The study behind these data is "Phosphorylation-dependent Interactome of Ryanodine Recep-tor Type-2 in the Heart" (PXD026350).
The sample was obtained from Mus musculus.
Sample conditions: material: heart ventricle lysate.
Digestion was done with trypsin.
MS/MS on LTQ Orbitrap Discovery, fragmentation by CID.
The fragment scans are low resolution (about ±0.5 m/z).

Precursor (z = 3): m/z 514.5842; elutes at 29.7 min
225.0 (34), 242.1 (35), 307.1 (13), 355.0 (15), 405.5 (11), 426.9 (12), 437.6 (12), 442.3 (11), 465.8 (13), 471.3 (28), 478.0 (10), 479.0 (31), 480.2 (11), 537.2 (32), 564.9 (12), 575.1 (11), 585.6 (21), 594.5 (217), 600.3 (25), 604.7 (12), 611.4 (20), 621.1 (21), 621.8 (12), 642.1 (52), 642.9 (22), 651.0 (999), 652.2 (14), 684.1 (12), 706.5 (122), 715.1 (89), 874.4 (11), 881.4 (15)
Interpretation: LQINAQNC(cam)VH(cam)C(cam)K - 0.70
Precursor neutral mass: 1540.731 Da
Assignments:
| m/z | ion |
|---|---|
| 600.3 | y4 |
| 537.2 | y8++ |
| 594.5 | y9++ |
| 651.0 | y10++ |
| 715.1 | y11++ |
| 242.1 | b2 |
| 706.5 | y11-NH3++ |
| 225.0 | b2-NH3 |